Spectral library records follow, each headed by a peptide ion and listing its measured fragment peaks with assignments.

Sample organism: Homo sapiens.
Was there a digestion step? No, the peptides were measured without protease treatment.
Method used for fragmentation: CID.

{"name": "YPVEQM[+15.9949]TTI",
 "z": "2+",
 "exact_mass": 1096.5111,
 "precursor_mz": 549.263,
 "mz": [151.028, 151.039, 178.267, 219.134, 223.108, 233.149, 249.160, 251.103, 276.155, 277.154, 292.165, 299.138, 334.196, 360.191, 364.186, 382.197, 407.192, 427.237, 445.208, 451.707, 452.202, 460.712, 461.704, 463.220, 465.704, 466.743, 469.716, 474.709, 481.231, 483.714, 483.776, 484.224, 489.232, 508.257, 516.281, 517.259, 517.750, 517.846, 518.243, 522.248, 526.260, 526.771, 531.156, 531.252, 562.286, 609.292, 617.291, 635.346, 692.363, 694.342, 717.356, 718.449, 738.332, 750.376, 764.328, 805.388, 806.516, 821.416, 857.401, 865.375, 880.419, 895.464, 948.411, 966.422],
 "rel_int": [1, 1, 2, 6, 2, 5, 2, 4, 2, 1, 1, 1, 2, 2, 4, 13, 5, 2, 2, 1, 1, 5, 2, 1, 3, 1, 2, 62, 2, 20, 4, 12, 2, 3, 2, 4, 8, 1, 21, 1, 2, 2, 1, 100, 2, 2, 3, 2, 4, 2, 33, 2, 3, 1, 5, 3, 2, 3, 2, 10, 18, 2, 6, 30],
 "label": ["", "", "", "", "", "y2", "", "", "", "", "", "", "y3", "b3", "", "", "", "", "", "", "", "", "", "y4-H2O", "", "", "", "", "y4", "", "", "", "b4", "", "", "precursor-CH4SO^2+", "", "", "", "", "", "", "", "", "", "y5", "b5", "", "", "", "", "", "y6", "", "b6", "", "", "", "", "b7", "", "", "b8-H2O", "b8"]}
P(correct): 0.99

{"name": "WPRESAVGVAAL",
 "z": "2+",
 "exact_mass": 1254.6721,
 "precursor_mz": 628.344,
 "mz": [203.139, 228.133, 274.175, 286.139, 299.171, 425.707, 430.265, 434.237, 440.239, 442.224, 455.757, 465.725, 469.756, 477.745, 483.246, 486.706, 491.758, 499.263, 504.260, 504.762, 513.266, 518.271, 525.266, 527.277, 529.332, 535.302, 537.789, 540.285, 545.272, 546.750, 546.793, 548.798, 553.790, 554.285, 562.795, 569.282, 569.801, 571.800, 592.326, 596.301, 605.339, 610.294, 610.335, 610.389, 727.352, 787.471, 796.430, 798.891, 826.420, 832.397, 832.899, 848.423, 848.928, 850.408, 867.471, 875.913, 883.439, 938.507, 954.480, 965.480, 982.508, 1025.515, 1028.609, 1053.546],
 "rel_int": [4, 3, 6, 3, 7, 3, 4, 6, 4, 3, 3, 3, 9, 6, 3, 5, 22, 4, 4, 5, 24, 12, 3, 77, 7, 3, 4, 7, 3, 4, 4, 42, 15, 10, 100, 3, 5, 3, 3, 3, 7, 4, 4, 6, 9, 7, 9, 23, 33, 5, 6, 3, 4, 11, 13, 4, 8, 18, 8, 3, 54, 21, 3, 16],
 "label": ["y2", "int. AVG", "y3", "", "int. GVAA", "", "y5", "", "b3", "b8^2+", "", "", "", "", "b9-NH3^2+", "", "b9^2+", "", "", "", "", "b10-H2O^2+", "", "b10^2+", "y6", "y11^2+", "", "", "", "", "", "", "b11-H2O^2+", "b11-NH3^2+", "b11^2+", "b4", "", "", "", "", "", "", "", "", "b6", "", "", "", "b7", "", "", "", "", "", "", "", "b8", "", "", "b9-NH3", "b9", "", "", "b10"]}
P(correct): 0.99

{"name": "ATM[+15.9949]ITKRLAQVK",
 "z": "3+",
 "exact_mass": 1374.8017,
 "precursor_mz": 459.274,
 "mz": [145.097, 147.112, 151.029, 151.037, 173.091, 178.270, 357.734, 369.120, 380.579, 401.912, 408.257, 409.731, 411.585, 414.261, 416.539, 417.590, 421.781, 425.931, 426.263, 429.590, 431.937, 432.917, 433.252, 435.594, 437.940, 438.922, 441.590, 443.139, 444.596, 444.930, 445.272, 446.985, 447.265, 447.594, 472.304, 528.847, 529.310, 538.318, 546.262, 552.277, 555.269, 555.602, 558.360, 558.562, 561.852, 570.365, 573.799, 574.302, 583.355, 584.828, 592.359, 593.358, 601.356, 602.364, 606.348, 615.354, 620.889, 624.356, 625.878, 652.887, 657.882, 748.424, 770.214, 797.500],
 "rel_int": [5, 3, 2, 3, 4, 3, 3, 3, 5, 21, 1, 1, 2, 7, 6, 11, 5, 2, 3, 4, 38, 7, 7, 28, 100, 49, 2, 1, 3, 5, 1, 1, 3, 8, 11, 31, 2, 2, 1, 3, 3, 4, 3, 2, 2, 39, 3, 6, 3, 2, 3, 5, 3, 73, 4, 9, 3, 5, 1, 7, 8, 1, 3, 3],
 "label": ["a2", "y1", "", "", "b2", "", "y6^2+", "", "", "y10^3+", "", "b7^2+", "", "", "", "", "y7^2+", "", "", "", "", "", "", "y11^3+", "precursor-CH4SO^3+", "", "", "", "", "", "y4", "", "", "", "y8^2+", "y9^2+", "", "", "", "", "", "", "y5", "", "", "y10-CH4SO^2+", "", "", "", "", "", "y10-H2O^2+", "", "y10^2+", "b11-H2O^2+", "b11^2+", "y11-CH4SO^2+", "", "", "y11^2+", "", "", "", ""]}
P(correct): 0.99

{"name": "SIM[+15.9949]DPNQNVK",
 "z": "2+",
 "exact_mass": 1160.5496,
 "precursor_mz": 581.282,
 "mz": [173.128, 178.270, 201.122, 263.069, 348.158, 360.224, 449.223, 463.185, 472.710, 481.223, 537.765, 540.768, 549.283, 554.756, 555.250, 563.764, 564.257, 564.929, 699.377, 802.338, 814.404, 961.439, 998.427, 1015.448],
 "rel_int": [2, 2, 2, 6, 5, 4, 2, 13, 3, 100, 2, 3, 4, 3, 1, 2, 2, 2, 33, 2, 34, 17, 4, 10],
 "label": ["a2", "", "b2", "int. M[+15.9949]D", "b3", "y3", "y8-CH4SO^2+", "b4", "y8-NH3^2+", "y8^2+", "y9^2+", "", "precursor-CH4SO^2+", "", "", "", "", "", "y6", "b7", "y7", "y8", "b9-NH3", "b9"]}
P(correct): 0.99